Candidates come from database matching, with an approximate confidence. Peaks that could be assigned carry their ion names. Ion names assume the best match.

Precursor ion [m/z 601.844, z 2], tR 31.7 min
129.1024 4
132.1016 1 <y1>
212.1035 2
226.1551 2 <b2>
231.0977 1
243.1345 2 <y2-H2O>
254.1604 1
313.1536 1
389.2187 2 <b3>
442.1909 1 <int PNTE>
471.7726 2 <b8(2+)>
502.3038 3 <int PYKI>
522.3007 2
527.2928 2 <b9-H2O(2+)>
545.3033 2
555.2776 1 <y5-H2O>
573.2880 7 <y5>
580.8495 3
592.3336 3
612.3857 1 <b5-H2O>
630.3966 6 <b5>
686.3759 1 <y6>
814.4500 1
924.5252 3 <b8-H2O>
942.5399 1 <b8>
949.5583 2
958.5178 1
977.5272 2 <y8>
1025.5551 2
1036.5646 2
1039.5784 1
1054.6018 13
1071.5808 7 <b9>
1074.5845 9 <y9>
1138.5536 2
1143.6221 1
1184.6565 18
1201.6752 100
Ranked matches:
- KPYKIPNTEL, probability 0.99
Theoretical neutral mass: 1201.6707 Da | Bond coverage: 7 of 9 | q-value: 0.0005 | Organism: Homo sapiens | Residues the ladder does not order: P6-T8

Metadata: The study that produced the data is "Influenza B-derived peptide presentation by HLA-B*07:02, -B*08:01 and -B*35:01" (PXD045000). The sample analysed here came from Homo sapiens. Sample details: strain: C1R.B*07:02; material: B-lymphoblastoid cells; genotype: transfected with HLA-B*07:02; treatment: uninfected; extract: HLA class I peptides immunopurified with W6/32 antibody; fraction: pool 5. Sample preparation did not include digestion with a protease. Data were collected on Q Exactive.